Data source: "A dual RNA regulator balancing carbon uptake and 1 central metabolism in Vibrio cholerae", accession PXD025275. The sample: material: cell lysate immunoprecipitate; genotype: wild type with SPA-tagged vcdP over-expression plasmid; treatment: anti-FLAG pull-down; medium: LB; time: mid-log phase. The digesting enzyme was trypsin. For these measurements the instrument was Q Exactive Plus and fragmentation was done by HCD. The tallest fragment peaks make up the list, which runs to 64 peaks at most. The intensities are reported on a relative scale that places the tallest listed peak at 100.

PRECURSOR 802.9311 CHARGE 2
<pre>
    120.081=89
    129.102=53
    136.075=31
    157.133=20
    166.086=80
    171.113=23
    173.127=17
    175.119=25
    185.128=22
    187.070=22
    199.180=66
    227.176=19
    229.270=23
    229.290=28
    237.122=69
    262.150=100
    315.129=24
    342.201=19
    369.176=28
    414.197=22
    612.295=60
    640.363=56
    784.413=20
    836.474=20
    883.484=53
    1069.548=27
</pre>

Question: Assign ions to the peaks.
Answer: 166.086 y1+ +F, 237.122 y2+ +A, 227.176 b2+ +II, 342.201 b3+ +D, 640.363 b6+ +AQV, 784.413 b8+ +SG, 883.484 b9+ +V, 1069.548 b11+ +GE, 199.180 a2+, 171.113 internal VA, 187.070 internal DA, 315.129 internal DAQ, 414.197 internal DAQV, 120.081 immonium F

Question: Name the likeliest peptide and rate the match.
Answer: {"IIDAQVSGVGEVTVAF": "confident, 99%"}

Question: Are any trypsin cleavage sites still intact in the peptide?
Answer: No missed sites.

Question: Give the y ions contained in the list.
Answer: y1 and y2.

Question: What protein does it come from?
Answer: Flagella basal body P-ring formation protein FlgA (VC_2203, Q9KQ04), residues 240 to 255.

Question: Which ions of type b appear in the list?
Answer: b2, b3, b6, b8, b9 and b11.